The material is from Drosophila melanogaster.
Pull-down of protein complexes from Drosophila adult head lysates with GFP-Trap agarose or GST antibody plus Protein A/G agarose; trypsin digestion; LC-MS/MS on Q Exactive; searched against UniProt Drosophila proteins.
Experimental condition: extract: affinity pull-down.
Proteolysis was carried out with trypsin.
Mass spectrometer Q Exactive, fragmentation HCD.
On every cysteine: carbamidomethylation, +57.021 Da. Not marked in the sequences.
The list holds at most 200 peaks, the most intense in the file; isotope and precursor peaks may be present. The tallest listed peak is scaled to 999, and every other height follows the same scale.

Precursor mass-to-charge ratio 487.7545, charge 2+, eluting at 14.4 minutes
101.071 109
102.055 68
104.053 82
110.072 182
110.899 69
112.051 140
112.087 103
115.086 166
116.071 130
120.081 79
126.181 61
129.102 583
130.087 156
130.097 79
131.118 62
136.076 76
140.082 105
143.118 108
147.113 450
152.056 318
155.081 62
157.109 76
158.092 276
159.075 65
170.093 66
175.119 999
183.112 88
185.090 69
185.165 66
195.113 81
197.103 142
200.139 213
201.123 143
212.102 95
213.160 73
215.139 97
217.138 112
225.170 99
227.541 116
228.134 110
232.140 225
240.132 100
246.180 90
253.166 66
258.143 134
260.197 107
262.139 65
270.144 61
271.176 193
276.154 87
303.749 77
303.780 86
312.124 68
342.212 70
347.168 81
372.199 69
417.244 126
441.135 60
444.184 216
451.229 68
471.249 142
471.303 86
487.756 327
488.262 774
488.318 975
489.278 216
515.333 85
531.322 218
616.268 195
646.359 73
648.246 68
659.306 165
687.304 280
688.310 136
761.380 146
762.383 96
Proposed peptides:
- GRDDTAAIR (firm, 99%)
Molecular formula: C38H67N15O15 | Mass error: +0.3 ppm | Bond coverage: 5 of 8 | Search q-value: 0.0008 | From protein: Eukaryotic translation initiation factor 3 subunit G-1 (eIF3g1, Q9W4X7) | Position in protein: 183-191 | Precursor neutral mass: 973.494 Da
Fragment assignments: y_1+ +R (175.119) | y_5+ (531.322) | y_7+ +DD (761.380) | b_4+ (444.184) | b_6+ +TA (616.268) | b_7+ +A (687.304) | y_1-H2O+ (157.109) | y_1-NH3+ (158.092) | y_2-NH3+ (271.176) | y_3-NH3+ (342.212) | b_2-NH3+ (197.103) | a_7+ (659.306) | precursor++ (487.756) | imm. R-NH3 (112.087) | b_7+ M+1 (688.310) | y_7+ M+1 (762.383)